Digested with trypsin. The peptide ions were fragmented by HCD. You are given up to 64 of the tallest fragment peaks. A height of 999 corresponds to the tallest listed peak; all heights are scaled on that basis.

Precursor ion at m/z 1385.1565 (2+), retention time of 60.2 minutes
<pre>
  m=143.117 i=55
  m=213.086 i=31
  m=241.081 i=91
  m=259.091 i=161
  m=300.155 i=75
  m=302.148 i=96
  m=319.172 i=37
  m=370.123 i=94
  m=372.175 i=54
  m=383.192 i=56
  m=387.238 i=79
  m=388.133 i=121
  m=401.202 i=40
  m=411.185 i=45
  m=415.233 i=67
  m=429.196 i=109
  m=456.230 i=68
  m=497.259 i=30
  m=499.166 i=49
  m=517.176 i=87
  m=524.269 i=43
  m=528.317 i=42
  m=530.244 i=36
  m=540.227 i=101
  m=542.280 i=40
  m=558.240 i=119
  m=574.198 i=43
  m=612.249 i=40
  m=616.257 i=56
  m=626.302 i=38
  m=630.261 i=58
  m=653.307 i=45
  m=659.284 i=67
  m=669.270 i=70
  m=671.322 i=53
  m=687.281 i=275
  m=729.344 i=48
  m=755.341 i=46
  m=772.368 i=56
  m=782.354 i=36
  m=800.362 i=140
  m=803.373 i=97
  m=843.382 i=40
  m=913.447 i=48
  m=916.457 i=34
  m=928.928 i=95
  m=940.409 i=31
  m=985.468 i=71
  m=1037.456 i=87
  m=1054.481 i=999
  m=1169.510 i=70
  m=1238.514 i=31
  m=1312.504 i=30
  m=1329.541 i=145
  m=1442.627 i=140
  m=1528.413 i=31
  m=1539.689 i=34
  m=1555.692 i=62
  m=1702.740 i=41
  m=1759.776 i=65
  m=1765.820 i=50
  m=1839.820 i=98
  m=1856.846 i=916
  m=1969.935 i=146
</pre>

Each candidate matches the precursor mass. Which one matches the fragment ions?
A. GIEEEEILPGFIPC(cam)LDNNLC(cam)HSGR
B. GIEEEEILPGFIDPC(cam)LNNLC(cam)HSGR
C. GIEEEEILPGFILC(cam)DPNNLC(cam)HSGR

Option: C; peptide: GIEEEEILPGFILC(cam)DPNNLC(cam)HSGR.

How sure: 99%
Assignments: y3 319.17, y4 456.23, y5 616.26, y6 729.34, y7 843.38, y9 1054.48, y10 1169.51, y11 1329.54, y12 1442.63, y13 1555.69, y15 1759.78, y16 1856.85, y16²⁺ 928.93, y17 1969.94, y17²⁺ 985.47, b3 300.16, b4 429.20, b5 558.24, b6 687.28, b7 800.36, b8 913.45, y3-NH3 302.15, y8-NH3 940.41, y9-NH3 1037.46, y11-NH3 1312.50, y16-NH3 1839.82, b4-H2O 411.19, b5-H2O 540.23, b6-H2O 669.27, b7-H2O 782.35, a2 143.12, a4 401.20, a5 530.24, a6 659.28, a7 772.37, internal-DP 213.09, internal-EE-H2O 241.08, internal-EE 259.09, internal-EEE-H2O 370.12, internal-IEE 372.18, internal-EEE 388.13, internal-LPGF 415.23, internal-EEEE 517.18, internal-PGFIL 528.32